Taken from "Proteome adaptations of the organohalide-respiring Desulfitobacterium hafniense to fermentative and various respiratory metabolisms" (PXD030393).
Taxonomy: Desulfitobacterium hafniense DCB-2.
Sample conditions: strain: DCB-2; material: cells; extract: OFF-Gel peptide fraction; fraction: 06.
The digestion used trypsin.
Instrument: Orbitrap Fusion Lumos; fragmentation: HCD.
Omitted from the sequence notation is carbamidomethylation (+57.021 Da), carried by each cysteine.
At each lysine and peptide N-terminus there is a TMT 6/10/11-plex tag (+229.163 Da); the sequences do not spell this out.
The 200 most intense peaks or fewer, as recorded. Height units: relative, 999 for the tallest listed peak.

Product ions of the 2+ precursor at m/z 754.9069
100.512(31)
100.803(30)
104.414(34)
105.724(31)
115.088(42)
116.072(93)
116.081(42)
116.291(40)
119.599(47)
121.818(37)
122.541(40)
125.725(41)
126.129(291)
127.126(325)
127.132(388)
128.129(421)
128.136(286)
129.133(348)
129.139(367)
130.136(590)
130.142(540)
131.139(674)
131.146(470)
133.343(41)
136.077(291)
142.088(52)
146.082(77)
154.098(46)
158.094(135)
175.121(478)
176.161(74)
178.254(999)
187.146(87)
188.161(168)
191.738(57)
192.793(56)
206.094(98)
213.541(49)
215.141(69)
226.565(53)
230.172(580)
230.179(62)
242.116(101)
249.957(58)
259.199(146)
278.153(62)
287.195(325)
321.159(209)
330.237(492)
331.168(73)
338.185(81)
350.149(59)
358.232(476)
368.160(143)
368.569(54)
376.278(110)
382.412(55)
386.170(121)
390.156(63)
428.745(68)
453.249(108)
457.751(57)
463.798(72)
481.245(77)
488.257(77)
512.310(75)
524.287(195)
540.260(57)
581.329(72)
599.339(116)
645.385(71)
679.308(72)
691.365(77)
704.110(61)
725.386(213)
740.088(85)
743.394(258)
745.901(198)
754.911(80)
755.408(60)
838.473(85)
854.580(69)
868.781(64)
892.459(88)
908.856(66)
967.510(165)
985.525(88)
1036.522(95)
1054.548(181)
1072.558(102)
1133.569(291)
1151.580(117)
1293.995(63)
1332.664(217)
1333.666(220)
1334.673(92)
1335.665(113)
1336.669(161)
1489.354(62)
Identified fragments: none made
Top candidate: unknown